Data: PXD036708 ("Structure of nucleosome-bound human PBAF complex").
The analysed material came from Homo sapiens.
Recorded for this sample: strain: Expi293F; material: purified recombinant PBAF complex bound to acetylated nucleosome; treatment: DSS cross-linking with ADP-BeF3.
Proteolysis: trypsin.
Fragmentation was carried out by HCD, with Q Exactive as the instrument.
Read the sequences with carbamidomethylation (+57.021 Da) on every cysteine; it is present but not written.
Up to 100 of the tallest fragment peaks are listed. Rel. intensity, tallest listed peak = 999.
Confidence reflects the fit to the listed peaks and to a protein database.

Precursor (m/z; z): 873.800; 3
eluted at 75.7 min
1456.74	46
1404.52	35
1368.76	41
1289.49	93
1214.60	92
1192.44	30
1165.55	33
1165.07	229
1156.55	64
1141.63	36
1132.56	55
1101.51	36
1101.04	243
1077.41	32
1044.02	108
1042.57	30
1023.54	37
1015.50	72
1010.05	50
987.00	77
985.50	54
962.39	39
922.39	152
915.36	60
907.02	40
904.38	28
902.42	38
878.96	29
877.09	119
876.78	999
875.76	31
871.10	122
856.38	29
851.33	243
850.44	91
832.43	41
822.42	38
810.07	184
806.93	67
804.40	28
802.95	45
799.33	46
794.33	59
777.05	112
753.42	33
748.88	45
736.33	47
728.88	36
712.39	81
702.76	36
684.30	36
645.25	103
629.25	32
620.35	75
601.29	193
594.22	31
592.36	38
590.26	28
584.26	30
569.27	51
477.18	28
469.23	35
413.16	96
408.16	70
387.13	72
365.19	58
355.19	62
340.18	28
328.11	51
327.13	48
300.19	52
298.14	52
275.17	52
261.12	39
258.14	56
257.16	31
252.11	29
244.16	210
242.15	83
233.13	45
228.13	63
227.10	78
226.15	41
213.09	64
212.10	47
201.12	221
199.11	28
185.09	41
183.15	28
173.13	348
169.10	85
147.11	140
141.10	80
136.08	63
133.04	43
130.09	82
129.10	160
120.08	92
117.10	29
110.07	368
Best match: AGLLQHPDPIVINHVISVDPNDQK
ID confidence: confident
Mods: none
Matched intensity: 20%
Backbone bonds with an ion: 12 of 23
Protein: SWI/SNF-related matrix-associated actin-dependent regulator of chromatin subfamily D member 2 (SMARCD2, Q92925)
Location: 378-401
Taxon: Homo sapiens
Cleavage: one end was not made by the enzyme
Labelled peaks:
m/z 147.11: y1+
m/z 275.17: y2+
m/z 601.29: y5+
m/z 902.42: y8+
m/z 1015.50: y9+
m/z 242.15: b3+
m/z 620.35: b6+
m/z 832.43: b8+
m/z 1042.57: b10+
m/z 1141.63: b11+
m/z 1368.76: b13+
m/z 753.42: b14++
m/z 802.95: b15++
m/z 1010.05: b19++
m/z 129.10: y1-H2O+
m/z 130.09: y1-NH3+
m/z 257.16: y2-H2O+
m/z 258.14: y2-NH3+
m/z 584.26: y5-NH3+
m/z 110.07: immonium H